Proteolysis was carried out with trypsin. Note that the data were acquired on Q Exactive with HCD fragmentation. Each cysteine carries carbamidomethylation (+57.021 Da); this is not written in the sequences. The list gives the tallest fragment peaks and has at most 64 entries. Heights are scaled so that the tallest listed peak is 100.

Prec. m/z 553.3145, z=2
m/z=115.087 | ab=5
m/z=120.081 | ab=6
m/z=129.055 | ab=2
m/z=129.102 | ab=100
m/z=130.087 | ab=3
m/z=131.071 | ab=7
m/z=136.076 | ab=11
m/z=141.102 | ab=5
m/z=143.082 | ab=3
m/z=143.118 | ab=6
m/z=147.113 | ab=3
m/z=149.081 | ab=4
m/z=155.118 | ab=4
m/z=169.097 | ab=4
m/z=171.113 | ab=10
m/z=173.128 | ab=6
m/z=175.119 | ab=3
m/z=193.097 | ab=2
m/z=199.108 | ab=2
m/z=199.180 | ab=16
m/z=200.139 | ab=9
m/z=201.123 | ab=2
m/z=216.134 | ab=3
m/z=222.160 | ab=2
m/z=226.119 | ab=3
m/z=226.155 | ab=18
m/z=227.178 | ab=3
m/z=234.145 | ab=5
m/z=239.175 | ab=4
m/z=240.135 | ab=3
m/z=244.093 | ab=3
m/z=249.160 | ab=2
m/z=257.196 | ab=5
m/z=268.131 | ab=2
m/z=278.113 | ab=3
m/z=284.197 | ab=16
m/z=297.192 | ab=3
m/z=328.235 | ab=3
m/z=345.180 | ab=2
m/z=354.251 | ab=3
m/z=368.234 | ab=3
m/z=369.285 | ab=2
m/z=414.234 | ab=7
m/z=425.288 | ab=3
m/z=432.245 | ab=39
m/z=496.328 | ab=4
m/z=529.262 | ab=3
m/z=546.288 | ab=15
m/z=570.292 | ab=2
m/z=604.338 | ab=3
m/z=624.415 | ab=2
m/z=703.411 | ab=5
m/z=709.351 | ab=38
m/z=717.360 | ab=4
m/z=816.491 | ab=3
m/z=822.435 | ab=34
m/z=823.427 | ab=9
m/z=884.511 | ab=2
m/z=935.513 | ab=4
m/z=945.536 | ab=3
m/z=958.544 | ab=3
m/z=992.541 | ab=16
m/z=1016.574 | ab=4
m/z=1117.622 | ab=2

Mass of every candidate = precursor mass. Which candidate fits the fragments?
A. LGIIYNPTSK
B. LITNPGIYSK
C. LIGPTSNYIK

Option A: LGIIYNPTSK. b and y ions that find a matching peak: 10 for A, 4 for B and 5 for C.

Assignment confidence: 0.99
What each peak is:
y1-H2O 129.102
y1-NH3 130.087
immonium Y 136.076
a2 143.118
y1 147.113
b2 171.113
PT internal 199.108
y2-H2O 216.134
y2 234.145
YN internal 278.113
b3 284.197
y4-H2O 414.234
y4 432.245
y5-NH3 529.262
y5 546.288
y6 709.351
y7 822.435
y8 935.513
y9 992.541